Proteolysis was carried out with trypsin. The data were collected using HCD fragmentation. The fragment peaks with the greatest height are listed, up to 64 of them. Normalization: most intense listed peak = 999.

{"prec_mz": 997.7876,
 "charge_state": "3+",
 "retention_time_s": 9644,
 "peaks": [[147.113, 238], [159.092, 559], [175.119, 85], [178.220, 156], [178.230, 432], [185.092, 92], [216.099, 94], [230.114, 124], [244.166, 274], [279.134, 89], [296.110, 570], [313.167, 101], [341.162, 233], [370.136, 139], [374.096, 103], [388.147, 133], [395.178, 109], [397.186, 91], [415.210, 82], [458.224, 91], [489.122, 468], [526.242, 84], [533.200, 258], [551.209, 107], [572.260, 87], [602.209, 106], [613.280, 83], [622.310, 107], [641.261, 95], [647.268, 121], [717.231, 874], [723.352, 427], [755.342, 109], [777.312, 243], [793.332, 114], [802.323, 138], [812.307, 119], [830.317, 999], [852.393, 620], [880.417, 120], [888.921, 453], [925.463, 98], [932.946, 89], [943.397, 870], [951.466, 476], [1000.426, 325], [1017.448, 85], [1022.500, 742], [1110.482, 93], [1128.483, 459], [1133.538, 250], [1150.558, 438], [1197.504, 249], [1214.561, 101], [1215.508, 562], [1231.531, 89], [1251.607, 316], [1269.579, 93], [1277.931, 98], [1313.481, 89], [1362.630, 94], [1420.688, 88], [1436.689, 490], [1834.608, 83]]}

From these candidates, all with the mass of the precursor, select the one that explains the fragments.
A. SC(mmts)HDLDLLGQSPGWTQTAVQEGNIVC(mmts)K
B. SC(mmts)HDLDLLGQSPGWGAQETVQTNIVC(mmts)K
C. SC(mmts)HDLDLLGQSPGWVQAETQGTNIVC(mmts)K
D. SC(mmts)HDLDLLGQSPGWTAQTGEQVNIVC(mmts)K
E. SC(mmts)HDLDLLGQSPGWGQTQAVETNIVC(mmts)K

Candidate E.

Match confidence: 0.99
Annotation:
y(1)	147.113
y(2)	296.110
y(3)	395.178
y(5)	622.310
y(6)	723.352
y(7)	852.393
y(8)	951.466
y(9)	1022.500
y(10)	1150.558
y(11)	1251.607
y(13)	1436.689
y(16)(2+)	888.921
b(3)	374.096
b(4)	489.122
b(5)	602.209
b(6)	717.231
b(7)	830.317
b(8)	943.397
b(9)	1000.426
b(10)	1128.483
b(11)	1215.508
y(10)-17	1133.538
y(12)-17	1362.630
y(16)-17(2+)	880.417
b(7)-18	812.307
b(10)-18	1110.482
b(11)-18	1197.504
a(7)	802.323
internal SP	185.092
internal QS	216.099
internal QT	230.114
internal PGW	341.162
internal ETNI	458.224
internal PGWGQ	526.242
immonium W	159.092